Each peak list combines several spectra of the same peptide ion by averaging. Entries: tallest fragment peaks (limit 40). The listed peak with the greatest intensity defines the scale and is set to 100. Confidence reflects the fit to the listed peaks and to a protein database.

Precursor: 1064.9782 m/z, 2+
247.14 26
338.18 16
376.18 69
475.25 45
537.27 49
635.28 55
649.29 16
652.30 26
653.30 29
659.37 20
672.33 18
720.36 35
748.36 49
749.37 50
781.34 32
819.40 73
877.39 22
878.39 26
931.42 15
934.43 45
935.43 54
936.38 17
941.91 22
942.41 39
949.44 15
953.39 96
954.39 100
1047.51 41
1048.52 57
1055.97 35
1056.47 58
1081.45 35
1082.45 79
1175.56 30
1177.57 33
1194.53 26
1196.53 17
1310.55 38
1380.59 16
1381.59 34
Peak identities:
y2 +YR 338.18
y4 +QA 537.27
y5 +D 652.30
y6 +E 781.34
y8 +GD 953.39
y9 +Q(deam) 1082.45
y11 +DL 1310.55
y12 +A 1381.59
y15^2 +VC(cam)L 877.39
y16^2 +E 941.91
b2 +VF 247.14
b3 +E 376.18
b4 +V 475.25
b5 +C(cam) 635.28
b6 +L 748.36
b7 +A 819.40
b8 +D 934.43
b9 +L 1047.51
y7-18 878.39
y8-17 936.38
a6 720.36
precursor-18^2 1055.97
precursor-17^2 1056.47
y16^2 iso1 942.41
y8 iso1 954.39
Putative IDs:
1. VFEVC(cam)LADLQ(deam)GDEDQAYR, probability 99%
PTMs: carbamidomethylation on C5 and deamidation on Q10; Calculated mass: 2127.9419 Da; Intensity explained: 72%

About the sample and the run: Origin (species): Zea mays. Ion dissociation was performed by CID.